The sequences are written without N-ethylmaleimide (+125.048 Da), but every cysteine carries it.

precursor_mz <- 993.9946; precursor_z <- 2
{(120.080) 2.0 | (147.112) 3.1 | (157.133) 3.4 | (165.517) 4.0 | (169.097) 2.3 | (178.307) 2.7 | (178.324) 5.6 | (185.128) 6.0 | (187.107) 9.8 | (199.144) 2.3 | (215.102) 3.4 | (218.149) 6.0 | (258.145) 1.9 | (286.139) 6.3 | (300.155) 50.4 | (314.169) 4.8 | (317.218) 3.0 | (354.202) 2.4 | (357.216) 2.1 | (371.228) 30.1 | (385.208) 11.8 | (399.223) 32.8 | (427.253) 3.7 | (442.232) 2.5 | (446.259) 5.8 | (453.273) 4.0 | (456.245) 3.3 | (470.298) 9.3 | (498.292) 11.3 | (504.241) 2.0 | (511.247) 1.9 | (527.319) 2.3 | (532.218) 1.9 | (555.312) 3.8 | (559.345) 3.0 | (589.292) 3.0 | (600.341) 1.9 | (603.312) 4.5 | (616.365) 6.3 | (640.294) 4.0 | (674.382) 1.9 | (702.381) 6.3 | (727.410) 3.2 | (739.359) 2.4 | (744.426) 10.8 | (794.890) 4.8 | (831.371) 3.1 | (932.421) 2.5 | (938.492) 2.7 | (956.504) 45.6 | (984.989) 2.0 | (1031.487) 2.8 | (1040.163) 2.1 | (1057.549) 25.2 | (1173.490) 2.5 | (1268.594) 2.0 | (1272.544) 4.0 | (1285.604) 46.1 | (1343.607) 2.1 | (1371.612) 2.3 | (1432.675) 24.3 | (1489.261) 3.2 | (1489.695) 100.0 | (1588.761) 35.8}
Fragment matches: 147.112 is y1 | 218.149 is y2 | 317.218 is y3 | 446.259 is y4 | 559.345 is y5 | 616.365 is y6 | 744.426 is y7 | 956.504 is y9 | 1057.549 is y10 | 1285.604 is y11 | 1432.675 is y12 | 1489.695 is y13 | 1588.761 is y14 | 794.890 is y14(2+) | 185.128 is b2 | 300.155 is b3 | 399.223 is b4 | 498.292 is b5 | 555.312 is b6 | 702.381 is b7 | 1031.487 is b9 | 1371.612 is b12 | 938.492 is y9-H2O | 157.133 is a2 | 371.228 is a4 | 470.298 is a5 | 527.319 is a6 | 674.382 is a7 | 984.989 is p-H2O(2+) | 187.107 is internal-DV-CO | 199.144 is internal-VV | 215.102 is internal-DV | 286.139 is internal-ADV | 314.169 is internal-DVV | 385.208 is internal-ADVV | 511.247 is internal-PDQGL | 532.218 is internal-VGFC | 640.294 is internal-PDQGLE | 120.080 is imm(F)
Putative IDs:
  LADVVGFCTPDQGLEVAK, 0.99
Modifications: only the fixed ones; Formula: C88H139N21O29S; Monoisotopic mass: 1985.9768 Da; Share of listed intensity explained: 88%; Backbone bonds with an ion: 15 of 17; Observed mass: 1985.975 Da

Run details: The study covers Yarrowia lipolytica and Rhodotorula toruloides. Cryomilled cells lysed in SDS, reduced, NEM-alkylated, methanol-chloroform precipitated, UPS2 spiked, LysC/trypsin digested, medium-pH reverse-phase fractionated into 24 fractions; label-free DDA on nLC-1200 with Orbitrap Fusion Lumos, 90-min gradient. Conditions of this sample: strain: IFO0880; material: cells; method: label-free data-dependent acquisition, Orbitrap Fusion Lumos. Proteolysis was carried out with trypsin. The fragments were produced by HCD.